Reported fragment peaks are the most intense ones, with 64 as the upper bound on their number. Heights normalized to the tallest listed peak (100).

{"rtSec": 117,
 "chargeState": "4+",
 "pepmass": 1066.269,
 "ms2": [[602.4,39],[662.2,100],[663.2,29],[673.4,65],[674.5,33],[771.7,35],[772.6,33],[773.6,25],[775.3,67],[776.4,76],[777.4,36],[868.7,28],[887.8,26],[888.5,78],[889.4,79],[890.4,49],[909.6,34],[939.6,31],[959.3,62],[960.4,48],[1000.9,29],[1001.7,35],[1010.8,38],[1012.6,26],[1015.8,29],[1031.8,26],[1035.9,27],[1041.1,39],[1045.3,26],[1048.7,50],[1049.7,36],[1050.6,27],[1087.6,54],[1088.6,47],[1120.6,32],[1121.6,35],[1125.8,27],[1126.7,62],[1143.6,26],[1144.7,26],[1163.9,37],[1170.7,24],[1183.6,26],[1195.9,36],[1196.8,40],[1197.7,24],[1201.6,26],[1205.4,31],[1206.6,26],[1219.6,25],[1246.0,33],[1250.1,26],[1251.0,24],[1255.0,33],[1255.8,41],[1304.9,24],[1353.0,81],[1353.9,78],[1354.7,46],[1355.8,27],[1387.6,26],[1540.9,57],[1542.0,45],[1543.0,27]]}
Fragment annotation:
662.2	b6
888.5	b8
775.3	b7
673.4	y6
1540.9	y15
1087.6	y10
1542.0	y15 isotope
602.4	y5
674.5	y6 isotope
1255.0	b23^2
1205.4	b22^2
663.2	b6 isotope
1125.8	y32^3
1250.1	y35^3
1183.6	y11-17
ID: C(pyrocam)GDAQM(ox)LLAEEQTQLAHLNNTAVTIPAATLSDLVAQQAQK (0.35)
Measured neutral mass: 4261.047 Da

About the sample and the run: Proteolysis was carried out with trypsin. MS/MS acquired on LTQ Orbitrap Velos. Fragment masses are of low resolution, good to about 0.5 m/z.